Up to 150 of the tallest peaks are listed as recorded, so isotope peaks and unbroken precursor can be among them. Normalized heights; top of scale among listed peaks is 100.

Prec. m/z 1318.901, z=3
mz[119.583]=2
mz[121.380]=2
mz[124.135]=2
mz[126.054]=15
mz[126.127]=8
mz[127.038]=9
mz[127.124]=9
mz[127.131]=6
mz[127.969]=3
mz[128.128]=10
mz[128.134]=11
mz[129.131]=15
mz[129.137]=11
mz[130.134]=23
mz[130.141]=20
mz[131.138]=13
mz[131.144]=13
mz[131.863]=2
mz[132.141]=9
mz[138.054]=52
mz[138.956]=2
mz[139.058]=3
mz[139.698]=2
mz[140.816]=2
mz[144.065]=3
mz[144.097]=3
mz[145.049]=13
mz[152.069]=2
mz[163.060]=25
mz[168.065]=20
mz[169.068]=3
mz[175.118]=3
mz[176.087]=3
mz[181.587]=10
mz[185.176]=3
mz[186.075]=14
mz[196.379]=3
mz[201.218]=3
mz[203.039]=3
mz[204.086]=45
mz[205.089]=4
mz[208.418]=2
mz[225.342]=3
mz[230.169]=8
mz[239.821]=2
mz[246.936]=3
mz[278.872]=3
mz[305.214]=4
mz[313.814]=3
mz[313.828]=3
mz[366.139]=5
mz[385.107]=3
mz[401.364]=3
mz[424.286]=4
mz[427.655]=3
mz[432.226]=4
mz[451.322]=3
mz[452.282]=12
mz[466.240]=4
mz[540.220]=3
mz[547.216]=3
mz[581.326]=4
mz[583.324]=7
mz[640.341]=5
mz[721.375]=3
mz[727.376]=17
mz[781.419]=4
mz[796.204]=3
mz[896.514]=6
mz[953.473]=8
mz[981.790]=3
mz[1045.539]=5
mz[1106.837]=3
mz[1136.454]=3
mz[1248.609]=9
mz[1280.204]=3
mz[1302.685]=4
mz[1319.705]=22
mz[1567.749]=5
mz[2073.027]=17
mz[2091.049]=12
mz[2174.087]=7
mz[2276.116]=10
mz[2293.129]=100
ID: [+304.2071]-FMGSPEIN[+1864.6342]ETTLYQR
Conf.: good
PTMs: a TMTpro tag on the N-terminus and an N-glycan of composition HexNAc2Hex9 on N8; Molecular formula: C156[13C]7H261N23[15N]2O84S; Calculated mass: 3953.6816 Da; Intensity explained: 65%; Cleavages seen: 8 of 14; Source protein: Metalloproteinase inhibitor 1 (Timp1, P12032); Protein positions: 47-61; Species: Mus musculus; Stretches of unproven order: P5-E6, I7-E9, T10-L12, Y13-Q14
Matched peaks:
2293.13  Y1
138.05  oxonium HexNAc fragment
204.09  oxonium HexNAc
130.13  reporter
130.14  reporter
168.07  oxonium HexNAc-2H2O
727.38  b(4)
129.13  reporter
186.08  oxonium HexNAc-H2O
131.14  reporter
131.14  reporter
452.28  b(1)
129.14  reporter
128.13  reporter
128.13  reporter
1248.61  y(10)-H2O
127.12  reporter
132.14  reporter
953.47  b(6)
126.13  reporter
583.32  b(2)
127.13  reporter
640.34  b(3)
1045.54  Y0++
366.14  oxonium HexHexNAc
205.09  oxonium HexNAc 13C
781.42  y(6)
466.24  y(3)
305.21  cleaved tag
424.29  a(1)
144.07  oxonium HexNAc fragment
139.06  oxonium HexNAc fragment 13C
175.12  y(1)
169.07  oxonium HexNAc-2H2O 13C

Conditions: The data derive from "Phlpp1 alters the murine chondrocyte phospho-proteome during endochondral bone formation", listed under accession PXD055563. organism=Mus musculus. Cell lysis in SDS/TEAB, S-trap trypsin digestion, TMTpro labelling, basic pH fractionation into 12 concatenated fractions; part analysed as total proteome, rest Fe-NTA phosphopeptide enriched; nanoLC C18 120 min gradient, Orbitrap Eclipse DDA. Sample conditions: material: chondrocytes; extract: total protein (unenriched); fraction: 01. Peptides were produced with trypsin as the protease.